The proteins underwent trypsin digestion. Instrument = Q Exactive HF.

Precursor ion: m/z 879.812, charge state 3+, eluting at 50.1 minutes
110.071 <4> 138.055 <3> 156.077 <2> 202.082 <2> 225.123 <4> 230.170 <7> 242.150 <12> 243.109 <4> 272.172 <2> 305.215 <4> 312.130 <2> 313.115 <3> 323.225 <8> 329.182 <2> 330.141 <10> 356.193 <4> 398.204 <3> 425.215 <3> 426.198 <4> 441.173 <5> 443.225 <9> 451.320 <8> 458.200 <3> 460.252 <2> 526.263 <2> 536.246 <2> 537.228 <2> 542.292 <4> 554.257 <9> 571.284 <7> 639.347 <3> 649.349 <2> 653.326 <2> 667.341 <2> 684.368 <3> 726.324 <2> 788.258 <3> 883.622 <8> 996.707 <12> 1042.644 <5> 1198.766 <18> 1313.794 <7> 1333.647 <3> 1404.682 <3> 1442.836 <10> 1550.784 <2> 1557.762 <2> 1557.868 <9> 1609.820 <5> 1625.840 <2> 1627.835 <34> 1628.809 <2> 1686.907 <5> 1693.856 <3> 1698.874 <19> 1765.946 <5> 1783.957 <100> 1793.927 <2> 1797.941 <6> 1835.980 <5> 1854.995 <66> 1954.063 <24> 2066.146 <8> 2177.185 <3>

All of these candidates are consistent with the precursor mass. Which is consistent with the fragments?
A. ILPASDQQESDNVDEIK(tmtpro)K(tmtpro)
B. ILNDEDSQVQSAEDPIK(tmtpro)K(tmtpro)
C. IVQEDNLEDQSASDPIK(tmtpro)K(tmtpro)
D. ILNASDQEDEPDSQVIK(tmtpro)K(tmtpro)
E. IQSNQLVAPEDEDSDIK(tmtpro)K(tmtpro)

E, sequence IQSNQLVAPEDEDSDIK(tmtpro)K(tmtpro). Matched b and y ions by option: 3 for A, 3 for B, 3 for C, 3 for D and 16 for E.

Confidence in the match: confident
What each peak is:
internal SN: 202.082
b2-NH3: 225.123
b2: 242.150
internal NQ: 243.109
tag ion: 305.215
internal QSN-H2O: 312.130
b3: 329.182
internal QSN: 330.141
internal NQL: 356.193
b4-H2O: 425.215
b4-NH3: 426.198
b4: 443.225
y1: 451.320
internal QSNQ: 458.200
b5-NH3: 554.257
b5: 571.284
b6-NH3: 667.341
b6: 684.368
y2: 883.622
y3: 996.707
y5: 1198.766
y6: 1313.794
y7: 1442.836
y8: 1557.868
y9: 1686.907
y10-H2O: 1765.946
y10: 1783.957
y11: 1854.995
y12: 1954.063
y14-H2O: 2177.185